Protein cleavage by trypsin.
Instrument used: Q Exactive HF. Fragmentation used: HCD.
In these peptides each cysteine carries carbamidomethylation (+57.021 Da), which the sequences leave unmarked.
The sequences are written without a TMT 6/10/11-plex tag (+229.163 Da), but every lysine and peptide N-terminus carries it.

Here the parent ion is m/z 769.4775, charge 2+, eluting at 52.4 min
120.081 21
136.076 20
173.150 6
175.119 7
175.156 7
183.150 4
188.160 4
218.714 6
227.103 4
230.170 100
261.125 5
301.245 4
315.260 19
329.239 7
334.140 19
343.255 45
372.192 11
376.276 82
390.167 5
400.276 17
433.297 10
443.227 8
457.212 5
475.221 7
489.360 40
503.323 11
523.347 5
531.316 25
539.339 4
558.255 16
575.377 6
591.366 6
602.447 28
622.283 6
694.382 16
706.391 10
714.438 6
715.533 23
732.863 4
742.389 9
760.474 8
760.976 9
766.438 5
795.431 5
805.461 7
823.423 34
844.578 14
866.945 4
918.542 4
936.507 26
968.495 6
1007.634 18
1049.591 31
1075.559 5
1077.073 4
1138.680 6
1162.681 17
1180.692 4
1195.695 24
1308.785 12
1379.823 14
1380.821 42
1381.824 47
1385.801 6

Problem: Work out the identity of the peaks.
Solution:
mz,ion
136.076,imm(Y)
230.170,intact tag
315.260,a1
343.255,b1
376.276,y1
400.276,b2
489.360,y2
503.323,a3
531.316,b3
602.447,y3
694.382,b4
715.533,y4
760.474,prec-H2O++
760.976,prec-H2O++ isotope
795.431,a5
823.423,b5
844.578,y5
936.507,b6
1007.634,y6
1049.591,b7
1138.680,y7
1162.681,b8
1195.695,y8

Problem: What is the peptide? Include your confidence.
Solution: LGMYELLLK
Posterior probability: 0.99

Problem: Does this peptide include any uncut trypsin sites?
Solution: None present.

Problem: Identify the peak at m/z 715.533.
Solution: m/z 715.533: y4, the last 4 residues (LLLK), charge 1+.